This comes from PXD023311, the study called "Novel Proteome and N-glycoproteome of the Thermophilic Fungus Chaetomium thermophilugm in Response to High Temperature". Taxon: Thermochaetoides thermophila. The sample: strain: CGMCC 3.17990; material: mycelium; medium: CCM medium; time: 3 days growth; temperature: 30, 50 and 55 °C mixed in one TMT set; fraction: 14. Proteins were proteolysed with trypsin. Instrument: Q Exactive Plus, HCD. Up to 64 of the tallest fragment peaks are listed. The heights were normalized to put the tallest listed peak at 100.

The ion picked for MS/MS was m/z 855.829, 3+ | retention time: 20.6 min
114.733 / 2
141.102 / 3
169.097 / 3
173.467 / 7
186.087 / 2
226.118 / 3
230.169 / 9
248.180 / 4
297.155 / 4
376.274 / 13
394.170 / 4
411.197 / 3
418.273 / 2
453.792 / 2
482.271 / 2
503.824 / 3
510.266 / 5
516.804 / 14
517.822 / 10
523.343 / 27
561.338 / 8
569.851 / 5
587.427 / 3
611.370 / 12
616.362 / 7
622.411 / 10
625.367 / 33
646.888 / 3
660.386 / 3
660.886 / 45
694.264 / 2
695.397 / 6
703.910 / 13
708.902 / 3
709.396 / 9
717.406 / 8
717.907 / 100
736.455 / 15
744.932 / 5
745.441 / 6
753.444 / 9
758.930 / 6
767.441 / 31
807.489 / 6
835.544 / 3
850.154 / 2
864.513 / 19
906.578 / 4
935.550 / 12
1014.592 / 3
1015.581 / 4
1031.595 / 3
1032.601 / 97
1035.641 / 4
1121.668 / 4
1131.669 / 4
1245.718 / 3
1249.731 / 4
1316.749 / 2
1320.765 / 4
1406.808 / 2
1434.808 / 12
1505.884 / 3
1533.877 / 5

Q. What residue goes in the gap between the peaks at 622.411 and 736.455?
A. Observed 114.044, residue mass 114.043, matched to asparagine (N).

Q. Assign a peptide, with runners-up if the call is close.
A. (tmt)-K(tmt)FTAQSQANVPAGANVFK(tmt)
Chance of being right: 99%
Lower-ranked matches: n/a

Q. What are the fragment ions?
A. {"internal PA-CO": 141.10, "internal PA": 169.10, "internal AN": 186.09, "internal PAG": 226.12, "whole tag": 230.17, "internal PAGA": 297.16, "y1+": 376.27, "internal PAGAN": 411.20, "b3++": 418.27, "b4++": 453.79, "internal PAGANV": 510.27, "y8++": 516.80, "b5++": 517.82, "y2+": 523.34, "b6++": 561.34, "b1+": 587.43, "b7-H2O++": 616.36, "y3+": 622.41, "b7++": 625.37, "b8++": 660.89, "b9-H2O++": 708.90, "b9-NH3++": 709.40, "b9++": 717.91, "y4+": 736.46, "b10-NH3++": 758.93, "b10++": 767.44, "y5+": 807.49, "b3+": 835.54, "p-NH3+++": 850.15, "y6+": 864.51, "b4+": 906.58, "y7+": 935.55, "y8-NH3+": 1015.58, "y8+": 1032.60, "b6+": 1121.67, "y9+": 1131.67, "y10+": 1245.72, "b7+": 1249.73, "y11+": 1316.75, "b8+": 1320.77, "a9+": 1406.81, "b9+": 1434.81, "a10+": 1505.88, "b10+": 1533.88}

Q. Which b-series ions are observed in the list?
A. b1, b3, b4, b5, b6, b7, b8, b9 and b10.

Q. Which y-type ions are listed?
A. y1, y2, y3, y4, y5, y6, y7, y8, y9, y10 and y11.